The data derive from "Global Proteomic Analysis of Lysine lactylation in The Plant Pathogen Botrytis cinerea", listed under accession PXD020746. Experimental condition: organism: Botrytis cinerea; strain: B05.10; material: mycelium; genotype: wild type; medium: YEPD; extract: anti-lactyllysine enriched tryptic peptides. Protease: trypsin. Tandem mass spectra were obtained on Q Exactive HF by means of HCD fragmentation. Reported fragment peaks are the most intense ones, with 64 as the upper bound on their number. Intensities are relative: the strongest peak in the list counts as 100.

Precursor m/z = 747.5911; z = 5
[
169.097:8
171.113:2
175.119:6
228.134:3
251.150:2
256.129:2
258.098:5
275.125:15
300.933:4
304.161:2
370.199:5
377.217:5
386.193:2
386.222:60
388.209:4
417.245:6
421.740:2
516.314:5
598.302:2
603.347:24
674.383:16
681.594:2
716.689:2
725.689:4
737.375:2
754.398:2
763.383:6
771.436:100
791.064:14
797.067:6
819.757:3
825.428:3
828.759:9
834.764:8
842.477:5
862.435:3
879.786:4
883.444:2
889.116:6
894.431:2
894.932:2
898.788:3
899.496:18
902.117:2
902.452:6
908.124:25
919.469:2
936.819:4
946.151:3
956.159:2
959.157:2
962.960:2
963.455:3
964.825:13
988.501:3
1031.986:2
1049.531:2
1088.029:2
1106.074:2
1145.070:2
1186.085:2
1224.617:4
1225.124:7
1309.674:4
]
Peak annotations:
ion	m/z
int AP	169.097
int GL	171.113
y1	175.119
int GLG	228.134
int HI	251.150
int PAS	256.129
b2	275.125
y2	304.161
b3-H2O	370.199
y7-H2O^2+	377.217
y7^2+	386.222
b3	388.209
y3	417.245
y8^2+	421.740
y4	516.314
y5	603.347
y6	674.383
b18^3+	725.689
b19^3+	763.383
y7	771.436
b20^3+	797.067
b21^3+	834.764
y8	842.477
b22^3+	889.116
b15^2+	894.431
b15^2+ isotope	894.932
y9	899.496
b23^3+	908.124
b16^2+	962.960
b16^2+ isotope	963.455
b25^3+	964.825
b26^3+	988.501
b18^2+	1088.029
b20-H2O^2+	1186.085
Top hit: HHIFFNNTGFHNHIAHHLLTLYGLGAPASVIER
Posterior probability: 0.99
Molecular formula: C173H253N51O43
Precursor mass error: +0.3 ppm
Cleavages seen: 19 of 32
Order taken from the database: F4-A15, H17-L18